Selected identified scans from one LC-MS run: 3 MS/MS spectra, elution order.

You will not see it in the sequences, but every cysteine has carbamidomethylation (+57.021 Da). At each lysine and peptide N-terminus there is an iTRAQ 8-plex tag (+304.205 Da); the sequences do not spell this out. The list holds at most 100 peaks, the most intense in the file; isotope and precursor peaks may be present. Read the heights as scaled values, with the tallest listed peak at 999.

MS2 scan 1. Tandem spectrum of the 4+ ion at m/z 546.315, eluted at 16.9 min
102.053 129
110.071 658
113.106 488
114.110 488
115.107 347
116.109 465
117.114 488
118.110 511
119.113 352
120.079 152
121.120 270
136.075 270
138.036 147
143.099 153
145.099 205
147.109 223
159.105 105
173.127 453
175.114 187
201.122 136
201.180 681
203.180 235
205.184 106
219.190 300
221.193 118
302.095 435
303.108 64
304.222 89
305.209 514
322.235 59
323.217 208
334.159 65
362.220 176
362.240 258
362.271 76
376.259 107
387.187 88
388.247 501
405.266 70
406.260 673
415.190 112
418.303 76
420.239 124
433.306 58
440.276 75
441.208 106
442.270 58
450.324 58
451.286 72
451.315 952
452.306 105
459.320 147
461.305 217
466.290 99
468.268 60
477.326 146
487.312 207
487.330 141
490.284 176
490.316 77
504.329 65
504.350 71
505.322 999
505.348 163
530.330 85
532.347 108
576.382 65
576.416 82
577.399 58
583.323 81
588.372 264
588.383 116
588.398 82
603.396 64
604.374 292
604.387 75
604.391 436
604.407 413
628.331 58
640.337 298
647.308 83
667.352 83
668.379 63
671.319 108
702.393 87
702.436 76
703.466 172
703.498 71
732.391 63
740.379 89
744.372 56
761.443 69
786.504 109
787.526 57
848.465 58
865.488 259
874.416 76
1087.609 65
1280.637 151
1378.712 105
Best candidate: TVVVTVN(+0.98)GEIYNHK
ID confidence: probable, 85%
Share of listed intensity explained: 51%; Cleavages seen: 9 of 13; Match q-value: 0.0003
Fragment assignments: 102.053 (Imm-E) | 110.071 (Imm-H) | 113.106 (tag reporter) | 114.110 (tag reporter) | 115.107 (tag reporter) | 116.109 (tag reporter) | 117.114 (tag reporter) | 118.110 (tag reporter) | 119.113 (tag reporter) | 121.120 (tag reporter) | 136.075 (Imm-Y) | 302.095 (internal N(+0.98)GE) | 305.209 (tag ion) | 406.260 (b1) | 433.306 (y1-H2O) | 451.315 (y1) | 477.326 (a2) | 487.312 (b2-H2O) | 505.322 (b2) | 588.372 (y2) | 604.391 (b3) | 640.337 (y8++) | 703.466 (b4) | 740.379 (y10++) | 786.504 (b5-H2O) | 848.465 (y4-NH3) | 865.488 (y4) | 1378.712 (y9)

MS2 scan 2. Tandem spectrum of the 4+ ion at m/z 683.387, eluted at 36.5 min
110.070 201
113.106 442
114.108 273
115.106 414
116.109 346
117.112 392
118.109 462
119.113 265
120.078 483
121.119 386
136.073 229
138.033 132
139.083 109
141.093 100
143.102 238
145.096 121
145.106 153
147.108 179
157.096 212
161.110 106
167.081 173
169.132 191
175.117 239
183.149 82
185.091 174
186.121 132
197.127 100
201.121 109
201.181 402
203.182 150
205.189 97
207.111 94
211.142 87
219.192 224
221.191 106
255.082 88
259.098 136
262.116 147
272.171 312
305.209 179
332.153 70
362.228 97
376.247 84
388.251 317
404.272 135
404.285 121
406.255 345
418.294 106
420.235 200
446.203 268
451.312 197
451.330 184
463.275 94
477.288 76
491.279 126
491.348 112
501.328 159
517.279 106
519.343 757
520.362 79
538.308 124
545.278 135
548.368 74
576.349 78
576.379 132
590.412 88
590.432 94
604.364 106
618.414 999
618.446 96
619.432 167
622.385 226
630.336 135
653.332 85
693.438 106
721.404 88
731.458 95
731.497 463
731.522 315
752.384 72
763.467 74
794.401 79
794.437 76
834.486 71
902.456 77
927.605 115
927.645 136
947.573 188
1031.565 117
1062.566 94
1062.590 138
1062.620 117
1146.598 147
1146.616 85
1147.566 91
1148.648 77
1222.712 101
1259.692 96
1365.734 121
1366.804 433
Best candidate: TLVLPVPSFNVIN(+0.98)GGSHAGNK
ID confidence: probable, 95%
Share of listed intensity explained: 41%; Cleavages seen: 10 of 20; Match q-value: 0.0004
Fragment assignments: 110.070 (Imm-H) | 113.106 (tag reporter) | 114.108 (tag reporter) | 115.106 (tag reporter) | 116.109 (tag reporter) | 117.112 (tag reporter) | 118.109 (tag reporter) | 119.113 (tag reporter) | 121.119 (tag reporter) | 406.255 (b1) | 446.203 (internal PSFN) | 451.312 (y1) | 491.348 (a2) | 501.328 (b2-H2O) | 519.343 (b2) | 590.412 (a3) | 618.414 (b3) | 622.385 (y3) | 630.336 (y10++) | 731.497 (b4) | 902.456 (y15++) | 927.605 (b6) | 1031.565 (y8) | 1146.598 (y9)

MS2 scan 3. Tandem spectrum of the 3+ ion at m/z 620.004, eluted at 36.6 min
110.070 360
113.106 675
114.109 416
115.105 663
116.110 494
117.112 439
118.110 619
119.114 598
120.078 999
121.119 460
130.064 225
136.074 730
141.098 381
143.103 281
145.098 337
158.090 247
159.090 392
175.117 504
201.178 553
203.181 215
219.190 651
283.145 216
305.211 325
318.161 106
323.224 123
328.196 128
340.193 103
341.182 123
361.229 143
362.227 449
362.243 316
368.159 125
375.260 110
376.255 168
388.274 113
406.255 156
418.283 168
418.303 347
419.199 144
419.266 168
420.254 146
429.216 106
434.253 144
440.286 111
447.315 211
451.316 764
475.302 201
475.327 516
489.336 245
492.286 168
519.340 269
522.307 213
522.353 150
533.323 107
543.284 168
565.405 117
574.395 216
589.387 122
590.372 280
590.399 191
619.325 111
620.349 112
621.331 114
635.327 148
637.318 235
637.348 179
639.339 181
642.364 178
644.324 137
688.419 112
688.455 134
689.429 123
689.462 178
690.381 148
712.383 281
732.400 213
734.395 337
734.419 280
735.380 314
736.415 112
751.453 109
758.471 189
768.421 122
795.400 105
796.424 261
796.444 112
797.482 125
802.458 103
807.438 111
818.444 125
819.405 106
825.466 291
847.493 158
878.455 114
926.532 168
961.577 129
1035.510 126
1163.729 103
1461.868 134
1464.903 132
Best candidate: GIVNNETLGYFIGR selected as M+1
ID confidence: confident, 98%
Share of listed intensity explained: 35%; Cleavages seen: 9 of 13; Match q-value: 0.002
Fragment assignments: 113.106 (tag reporter) | 114.109 (tag reporter) | 115.105 (tag reporter) | 116.110 (tag reporter) | 117.112 (tag reporter) | 118.110 (tag reporter) | 119.114 (tag reporter) | 121.119 (tag reporter) | 136.074 (Imm-Y) | 158.090 (y1-NH3) | 175.117 (y1) | 305.211 (tag ion) | 328.196 (y3-NH3) | 362.227 (b1) | 447.315 (a2) | 475.327 (b2) | 492.286 (y4) | 574.395 (b3) | 688.419 (b4) | 712.383 (y6) | 802.458 (b5) | 825.466 (y7)

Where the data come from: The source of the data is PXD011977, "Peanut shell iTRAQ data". Organism: Arachis hypogaea. Sample conditions: run type: fraction series; material: shell; extract: high-pH reversed-phase peptide fraction; itraq channels: mixed treatment conditions. The proteins had been digested by trypsin. Analysis was carried out on TripleTOF 5600.